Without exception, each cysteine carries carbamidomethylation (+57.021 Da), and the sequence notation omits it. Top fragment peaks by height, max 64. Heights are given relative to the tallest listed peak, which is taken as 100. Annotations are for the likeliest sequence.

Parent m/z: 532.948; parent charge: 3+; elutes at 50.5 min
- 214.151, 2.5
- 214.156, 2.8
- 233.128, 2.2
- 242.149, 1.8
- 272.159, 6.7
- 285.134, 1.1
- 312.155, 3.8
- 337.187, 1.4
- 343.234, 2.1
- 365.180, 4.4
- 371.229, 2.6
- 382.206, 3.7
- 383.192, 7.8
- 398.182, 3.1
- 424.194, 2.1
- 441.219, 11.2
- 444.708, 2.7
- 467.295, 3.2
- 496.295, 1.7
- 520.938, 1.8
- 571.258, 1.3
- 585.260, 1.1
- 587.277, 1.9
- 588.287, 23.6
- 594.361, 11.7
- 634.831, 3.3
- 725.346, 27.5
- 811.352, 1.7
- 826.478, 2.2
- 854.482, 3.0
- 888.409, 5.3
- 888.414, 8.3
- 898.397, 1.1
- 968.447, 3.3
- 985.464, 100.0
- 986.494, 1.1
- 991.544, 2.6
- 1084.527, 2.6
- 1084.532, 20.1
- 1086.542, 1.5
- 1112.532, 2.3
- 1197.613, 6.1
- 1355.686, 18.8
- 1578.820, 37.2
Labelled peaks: {"y3": 441.22, "y4": 588.29, "y5": 725.35, "y6": 888.41, "y6²⁺": 444.71, "y7": 985.46, "y8": 1084.53, "y9": 1197.61, "y10²⁺": 634.83, "y11": 1355.69, "b2": 242.15, "y3-NH3": 424.19, "y4-NH3": 571.26, "b3-NH3": 312.16, "b4-H2O": 382.21, "b4-NH3": 383.19, "b6-H2O": 594.36, "b8-H2O": 854.48, "b9-H2O": 991.54, "a2": 214.16, "int(ISA)": 272.16, "int(HF)": 285.13, "int(SALV)": 371.23, "int(PYH)": 398.18, "int(PYHFHE)": 811.35}
Top hit: QISALVPYHFHER (confidence 99%)
Mods: none
Calculated mass: 1595.8209 Da
Explained intensity: 78%
Bonds covered: 9 of 12
Precursor neutral mass: 1595.822 Da
Residues the ladder does not order: Q1-I2, H11-R13

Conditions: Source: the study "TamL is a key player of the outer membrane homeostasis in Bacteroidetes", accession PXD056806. Sample from Flavobacterium johnsoniae. The sample: medium: CYE medium. The proteins underwent trypsin digestion. Acquisition instrument: timsTOF Pro.